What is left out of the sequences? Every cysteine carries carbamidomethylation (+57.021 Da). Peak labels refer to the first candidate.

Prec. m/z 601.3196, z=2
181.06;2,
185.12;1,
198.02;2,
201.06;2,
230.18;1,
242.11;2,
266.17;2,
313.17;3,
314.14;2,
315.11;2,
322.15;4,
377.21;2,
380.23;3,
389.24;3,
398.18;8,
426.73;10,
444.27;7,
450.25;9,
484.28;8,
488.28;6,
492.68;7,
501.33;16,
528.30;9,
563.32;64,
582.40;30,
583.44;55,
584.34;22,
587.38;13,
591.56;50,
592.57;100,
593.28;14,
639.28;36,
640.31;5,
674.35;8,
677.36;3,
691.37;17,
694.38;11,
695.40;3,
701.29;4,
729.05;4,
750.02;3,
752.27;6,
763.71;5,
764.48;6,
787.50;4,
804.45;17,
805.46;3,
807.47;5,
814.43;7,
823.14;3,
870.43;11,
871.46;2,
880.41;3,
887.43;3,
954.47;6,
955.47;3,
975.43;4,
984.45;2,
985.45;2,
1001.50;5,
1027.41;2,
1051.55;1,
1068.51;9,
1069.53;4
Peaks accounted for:
  322.15 y2
  450.25 y3
  484.28 b4-18
  563.32 y4
  592.57 precursor-18^2+
  593.28 precursor-17^2+
  639.28 b5
  640.31 b5 13C
  752.27 b6
  880.41 b7
  1027.41 b8
Sequence: EEDKHLKFR (80%)

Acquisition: Organism of origin: Homo sapiens. Experimental condition: strain: 293T; material: cell lysate; extract: streptavidin affinity purification. Proteins were subjected to digestion with trypsin. The spectra were recorded on LTQ Orbitrap Velos. MS2 resolution: low (0.5 m/z tolerance).